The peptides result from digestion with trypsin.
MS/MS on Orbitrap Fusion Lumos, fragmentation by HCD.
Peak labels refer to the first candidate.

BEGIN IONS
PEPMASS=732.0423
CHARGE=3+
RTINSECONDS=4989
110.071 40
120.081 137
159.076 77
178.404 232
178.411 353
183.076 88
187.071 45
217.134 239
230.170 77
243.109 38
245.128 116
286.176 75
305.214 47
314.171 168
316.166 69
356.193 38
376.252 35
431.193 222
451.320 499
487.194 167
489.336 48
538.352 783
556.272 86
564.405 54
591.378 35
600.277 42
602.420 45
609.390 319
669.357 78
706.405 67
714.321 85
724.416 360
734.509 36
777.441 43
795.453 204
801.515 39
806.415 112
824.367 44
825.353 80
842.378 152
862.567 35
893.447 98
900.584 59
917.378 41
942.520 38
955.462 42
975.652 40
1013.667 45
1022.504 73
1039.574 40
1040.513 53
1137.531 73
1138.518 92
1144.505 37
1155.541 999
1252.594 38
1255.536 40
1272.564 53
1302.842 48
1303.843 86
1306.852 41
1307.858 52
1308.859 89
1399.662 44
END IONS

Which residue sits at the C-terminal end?
The residue is lysine (K).

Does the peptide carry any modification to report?
Yes, modified as follows: acetylation on the N-terminus and a TMTpro tag on K17.

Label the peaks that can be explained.
imm. H = 110.071, imm. F = 120.081, internal AS = 159.076, b2-H2O+ = 183.076, internal AD = 187.071, internal PF-CO = 217.134, internal QN = 243.109, internal PF = 245.128, a3+ = 286.176, intact tag = 305.214, b3+ = 314.171, internal PFA = 316.166, internal IQN = 356.193, internal DPFA = 431.193, y1+ = 451.320, internal HSFD = 487.194, y2+ = 538.352, b5+ = 556.272, y3-H2O+ = 591.378, y3+ = 609.390, b6+ = 669.357, y4-H2O+ = 706.405, y4+ = 724.416, y5-H2O+ = 777.441, y5+ = 795.453, b7+ = 806.415, b8+ = 893.447, y6+ = 942.520, b9-H2O+ = 1022.504, y7+ = 1039.574, b9+ = 1040.513, b10-H2O+ = 1137.531, b10-NH3+ = 1138.518, b10+ = 1155.541, b11+ = 1252.594, b12+ = 1399.662

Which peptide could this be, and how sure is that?
(ac)-SAIQNLHSFDPFADASK(tmtpro)
How sure: 0.99
Competing matches: none in contention

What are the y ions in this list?
y1, y2, y3, y4, y5, y6 and y7.

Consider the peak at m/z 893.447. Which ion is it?
m/z 893.447 is b8+: the first 8 residues (SAIQNLHS), charge 1+.

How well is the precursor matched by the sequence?
The calculated m/z comes out at 732.0415, for an error of +1.1 ppm.